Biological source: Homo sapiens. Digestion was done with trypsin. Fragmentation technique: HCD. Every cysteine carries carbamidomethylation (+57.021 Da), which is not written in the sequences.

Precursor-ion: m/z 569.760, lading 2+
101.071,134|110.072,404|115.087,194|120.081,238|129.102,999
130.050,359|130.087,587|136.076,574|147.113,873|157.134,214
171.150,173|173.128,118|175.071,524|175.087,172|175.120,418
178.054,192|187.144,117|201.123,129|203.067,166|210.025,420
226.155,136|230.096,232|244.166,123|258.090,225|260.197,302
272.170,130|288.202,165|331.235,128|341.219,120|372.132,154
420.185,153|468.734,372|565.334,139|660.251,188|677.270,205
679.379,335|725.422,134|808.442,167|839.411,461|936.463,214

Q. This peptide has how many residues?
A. Peptide length = 10 residues.

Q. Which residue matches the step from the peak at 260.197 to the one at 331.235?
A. The match is alanine (A): gap 71.038, residue mass 71.037.

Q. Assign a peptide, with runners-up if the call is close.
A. DSPCNSFAIK
Confidence: 0.90
Could also be: -

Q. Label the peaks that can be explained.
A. 129.102 = y1-H2O, 147.113 = y1, 130.087 = y1-NH3, 175.071 = a2, 839.411 = y7, 468.734 = y8(2+), 679.379 = y6, 260.197 = y2, 120.081 = F immonium, 936.463 = y8, 677.270 = int. PCNSFA, 203.067 = b2, 372.132 = int. PCN, 565.334 = y5, 331.235 = y3

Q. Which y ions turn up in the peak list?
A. y1, y2, y3, y5, y6, y7 and y8.

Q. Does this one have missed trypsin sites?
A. No.

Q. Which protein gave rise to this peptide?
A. Androglobin (ADGB, Q8N7X0), residues 1097 to 1106.